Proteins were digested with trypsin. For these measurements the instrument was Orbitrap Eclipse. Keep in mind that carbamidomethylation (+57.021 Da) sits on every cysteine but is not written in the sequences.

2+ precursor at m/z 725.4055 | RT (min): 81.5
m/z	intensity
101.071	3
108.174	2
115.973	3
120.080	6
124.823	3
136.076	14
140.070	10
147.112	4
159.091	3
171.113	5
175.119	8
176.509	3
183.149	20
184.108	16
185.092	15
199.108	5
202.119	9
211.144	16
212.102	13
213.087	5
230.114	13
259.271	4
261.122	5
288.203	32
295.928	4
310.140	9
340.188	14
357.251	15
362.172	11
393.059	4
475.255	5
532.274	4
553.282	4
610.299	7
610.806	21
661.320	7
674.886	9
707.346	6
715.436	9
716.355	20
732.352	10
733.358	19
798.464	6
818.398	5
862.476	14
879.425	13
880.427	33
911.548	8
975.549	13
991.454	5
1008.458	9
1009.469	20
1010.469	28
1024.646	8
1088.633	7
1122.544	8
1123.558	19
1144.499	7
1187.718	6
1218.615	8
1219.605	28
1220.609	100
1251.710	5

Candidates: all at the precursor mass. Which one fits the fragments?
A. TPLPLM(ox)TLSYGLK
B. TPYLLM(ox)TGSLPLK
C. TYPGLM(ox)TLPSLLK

B, peptide TPYLLM(ox)TGSLPLK. b and y ions matched to peaks: 4 for A, 11 for B and 5 for C.

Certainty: almost certain
Fragment ions: 136.076 is immonium Y, 147.112 is y1, 171.113 is a2, 199.108 is b2, 357.251 is y3, 362.172 is b3, 475.255 is b4, 674.886 is y12^2+, 715.436 is y7, 818.398 is b7-H2O, 862.476 is y8, 975.549 is y9, 1024.646 is y10-CH4SO, 1088.633 is y10, 1251.710 is y11
Probably mixed in: QTPLEFAEEDLR, charge 2, m/z 724.36; its peaks: 175.119 is y1, 230.114 is b2, 288.203 is y2, 532.274 is y4, 661.320 is y5, 732.352 is y6, 879.425 is y7